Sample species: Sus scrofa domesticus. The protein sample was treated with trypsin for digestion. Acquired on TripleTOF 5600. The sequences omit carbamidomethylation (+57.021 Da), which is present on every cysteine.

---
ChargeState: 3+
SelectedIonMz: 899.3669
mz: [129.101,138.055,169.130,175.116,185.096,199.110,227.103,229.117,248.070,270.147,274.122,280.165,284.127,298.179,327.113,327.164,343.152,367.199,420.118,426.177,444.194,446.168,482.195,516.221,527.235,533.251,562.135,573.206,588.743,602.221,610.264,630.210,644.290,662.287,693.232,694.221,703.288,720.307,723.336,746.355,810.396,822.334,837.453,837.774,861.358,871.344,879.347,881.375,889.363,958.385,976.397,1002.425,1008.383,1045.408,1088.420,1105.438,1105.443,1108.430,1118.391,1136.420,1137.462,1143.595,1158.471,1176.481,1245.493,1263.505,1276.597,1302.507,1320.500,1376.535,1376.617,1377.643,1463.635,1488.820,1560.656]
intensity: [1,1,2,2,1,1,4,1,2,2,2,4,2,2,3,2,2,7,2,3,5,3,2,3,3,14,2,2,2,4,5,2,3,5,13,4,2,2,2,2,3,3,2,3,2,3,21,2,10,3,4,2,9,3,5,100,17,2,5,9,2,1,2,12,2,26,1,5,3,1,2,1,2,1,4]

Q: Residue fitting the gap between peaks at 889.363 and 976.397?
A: It works out to 87.034, which fits serine (S) (residue mass 87.032).

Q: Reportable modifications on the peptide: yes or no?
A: Modifications to report: none.

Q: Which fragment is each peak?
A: [(175.116, "y1"), (199.110, "PT internal"), (227.103, "PE internal"), (248.070, "SC internal"), (274.122, "b2"), (280.165, "PSL-H2O internal"), (284.127, "PEG internal"), (298.179, "PSL internal"), (420.118, "CGDS internal"), (444.194, "SCPV internal"), (446.168, "b4"), (516.221, "y4-NH3"), (533.251, "y4"), (588.743, "y10++"), (644.290, "y5-H2O"), (662.287, "y5"), (693.232, "b6"), (822.334, "y6"), (861.358, "a8"), (871.344, "b8-H2O"), (879.347, "y7"), (889.363, "b8"), (958.385, "b9-H2O"), (976.397, "b9"), (1002.425, "y18++"), (1008.383, "y8"), (1088.420, "y9-NH3"), (1105.438, "y9"), (1108.430, "a10"), (1118.391, "b10-H2O"), (1136.420, "b10"), (1158.471, "y10-H2O"), (1176.481, "y10"), (1245.493, "y11-H2O"), (1263.505, "y11"), (1302.507, "b12-H2O"), (1320.500, "b12"), (1376.617, "y12"), (1463.635, "y13"), (1560.656, "y14")]

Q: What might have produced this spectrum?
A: LCGDSCPVSCPSLSAPEGCEPTCR (prob. 0.99)

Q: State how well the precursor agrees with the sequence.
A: theoretical_mz=899.3674; error=-0.6 ppm.

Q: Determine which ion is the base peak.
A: For m/z 1105.438, the assignment is y9: the last 9 residues (PEGCEPTCR), charge 1+.

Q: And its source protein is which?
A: Fc gamma binding protein (FCGBP, A0A8D1ZJ65), residues 1901 to 1924; number of other genes with the same peptide: 3.